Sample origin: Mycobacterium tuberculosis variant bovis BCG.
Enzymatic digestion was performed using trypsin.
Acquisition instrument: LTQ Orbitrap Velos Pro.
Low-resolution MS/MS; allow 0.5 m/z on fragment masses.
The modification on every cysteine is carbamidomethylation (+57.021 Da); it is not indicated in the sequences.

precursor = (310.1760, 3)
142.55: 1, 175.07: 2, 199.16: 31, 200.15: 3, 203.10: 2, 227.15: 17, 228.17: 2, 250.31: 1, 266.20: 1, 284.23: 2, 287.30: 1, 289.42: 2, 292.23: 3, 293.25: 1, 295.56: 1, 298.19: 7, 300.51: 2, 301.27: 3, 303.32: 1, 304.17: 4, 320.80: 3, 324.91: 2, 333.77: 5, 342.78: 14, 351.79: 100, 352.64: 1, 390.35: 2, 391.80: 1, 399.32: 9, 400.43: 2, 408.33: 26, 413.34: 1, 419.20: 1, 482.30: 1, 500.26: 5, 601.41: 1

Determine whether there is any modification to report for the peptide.
No, there is none to report.

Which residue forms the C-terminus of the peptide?
K = lysine.

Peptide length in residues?
It has 8 residues.

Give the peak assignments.
284.23 y2 +HK | 399.32 y3 +D | 500.26 y4 +T | 301.27 y5++ +T | 351.79 y6++ +T | 408.33 y7++ +I | 227.15 b2 +LI | 292.23 y5-H2O++ | 342.78 y6-H2O++ | 199.16 a2 | 400.43 y3 isotope

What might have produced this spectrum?
LITTTDHK (99%)

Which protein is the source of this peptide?
Probable cytochrome c oxidase subunit 1 (ctaD, P9WP71), residues 31 to 38.

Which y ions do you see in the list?
y2, y3, y4, y5, y6 and y7.